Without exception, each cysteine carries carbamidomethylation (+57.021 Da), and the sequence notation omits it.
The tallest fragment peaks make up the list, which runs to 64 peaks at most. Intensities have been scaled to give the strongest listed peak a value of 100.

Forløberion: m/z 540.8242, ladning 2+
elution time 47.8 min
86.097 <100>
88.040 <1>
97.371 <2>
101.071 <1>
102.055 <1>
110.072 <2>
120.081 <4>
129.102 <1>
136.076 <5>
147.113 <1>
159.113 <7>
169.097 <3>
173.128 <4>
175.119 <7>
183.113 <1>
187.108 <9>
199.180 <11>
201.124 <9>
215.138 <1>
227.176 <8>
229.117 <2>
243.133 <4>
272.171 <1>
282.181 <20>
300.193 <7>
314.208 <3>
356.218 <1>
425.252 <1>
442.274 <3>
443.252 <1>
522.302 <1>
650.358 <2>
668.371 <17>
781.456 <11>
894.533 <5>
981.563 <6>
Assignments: y_1 175.119, y_4 442.274, y_6 668.371, y_7 781.456, y_8 894.533, y_9 981.563, b_2 187.108, b_3 300.193, y_4-NH3 425.252, y_5-NH3 522.302, y_6-H2O 650.358, b_2-H2O 169.097, b_3-H2O 282.181, a_2 159.113, internal-SL-CO 173.128, internal-SL-H2O 183.113, internal-LI-CO 199.180, internal-SL 201.124, internal-IE-CO 215.138, internal-LI 227.176, internal-IE 243.133, internal-SLI 314.208, internal-LIE 356.218, internal-SLIE 443.252, imm(L/I) 86.097, imm(E) 102.055
Rank 1: VSLIEPGPIR
Match confidence: 99%
Mods: none; Formula: C49H85N13O14; Error: -0.0 ppm; Protein: Uncharacterized oxidoreductase YbbO (ybbO, P0AFP4); Position in protein: 184-193; Protein's organism: Escherichia coli; Measured neutral mass: 1079.634 Da

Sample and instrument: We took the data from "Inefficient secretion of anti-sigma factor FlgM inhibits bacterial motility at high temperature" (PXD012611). Derived from Escherichia coli. Experimental condition: run type: fraction series; material: cells; pool: peptides of all growth temperatures (37°C and 42°C); extract: high pH reversed-phase peptide fraction. Cleavage enzyme: trypsin. Instrument for these spectra: Q Exactive.